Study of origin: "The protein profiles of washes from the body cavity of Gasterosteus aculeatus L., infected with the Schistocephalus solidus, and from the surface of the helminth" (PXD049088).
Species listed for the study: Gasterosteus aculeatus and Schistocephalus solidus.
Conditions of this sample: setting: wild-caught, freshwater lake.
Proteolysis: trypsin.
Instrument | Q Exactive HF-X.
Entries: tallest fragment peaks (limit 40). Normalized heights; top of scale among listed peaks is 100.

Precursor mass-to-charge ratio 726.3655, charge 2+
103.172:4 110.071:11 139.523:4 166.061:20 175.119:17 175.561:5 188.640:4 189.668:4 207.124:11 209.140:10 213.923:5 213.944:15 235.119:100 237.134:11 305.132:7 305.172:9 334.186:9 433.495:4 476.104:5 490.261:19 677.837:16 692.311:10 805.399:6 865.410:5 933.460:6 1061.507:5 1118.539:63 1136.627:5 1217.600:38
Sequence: PHVGQQLSDSIDR (very high, 99%)
Molecular formula: C60H98N20O22; Cleavages seen: 9 of 12; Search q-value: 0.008; Source protein: Apolipoprotein A-II (A0AAQ4Q1C4); Residues: 177-189; Order not shown by the fragments: S8-D9, S10-D12
Fragment matches:
ion	m/z
b2	235.119
y10	1118.539
y11	1217.600
y4	490.261
y1	175.119
y12^2	677.837
a2	207.124
int. HV	237.134
immonium H	110.071
y6	692.311
int. HV-CO	209.140
b3	334.186
y7	805.399
y8	933.460
y9	1061.507